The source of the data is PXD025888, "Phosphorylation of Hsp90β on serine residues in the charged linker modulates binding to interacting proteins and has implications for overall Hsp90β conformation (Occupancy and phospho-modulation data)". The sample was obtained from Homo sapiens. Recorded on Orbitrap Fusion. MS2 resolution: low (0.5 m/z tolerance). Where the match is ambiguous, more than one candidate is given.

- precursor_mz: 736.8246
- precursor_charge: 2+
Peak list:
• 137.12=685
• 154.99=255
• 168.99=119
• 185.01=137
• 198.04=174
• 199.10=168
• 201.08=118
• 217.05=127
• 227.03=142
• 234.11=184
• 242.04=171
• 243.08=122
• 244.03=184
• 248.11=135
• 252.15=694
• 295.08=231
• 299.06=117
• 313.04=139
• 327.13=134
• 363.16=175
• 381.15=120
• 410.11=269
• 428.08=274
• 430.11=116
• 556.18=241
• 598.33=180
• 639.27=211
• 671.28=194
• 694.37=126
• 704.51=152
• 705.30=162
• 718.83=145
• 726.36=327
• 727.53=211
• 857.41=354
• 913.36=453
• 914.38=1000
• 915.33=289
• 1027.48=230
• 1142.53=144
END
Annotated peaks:
- y1, 154.99
- y2, 252.15
- y3, 381.15
- y6, 639.27
- y7, 726.36
- y8, 857.41
- y9, 914.38
- y10, 1027.48
- y11, 1142.53
- b3, 244.03
- y1-H2O, 137.12
- y2-H2O, 234.11
- y3-H2O, 363.16
- b2-H2O, 168.99
- b3-NH3, 227.03
- b4-H2O, 313.04
- b5-H2O, 428.08
- y9 M+1, 915.33
Potential peptides:
  EGGSDLGMSGNSEPK(+8.01) - 0.99
Share of listed intensity explained: 59% | Bond coverage: 10 of 14 | Protein: DNA mismatch repair protein Msh3 (MSH3, P20585) | Organism: Homo sapiens | Observed mass: 1471.635 Da | Residues the ladder does not order: E1-G3, G10-S12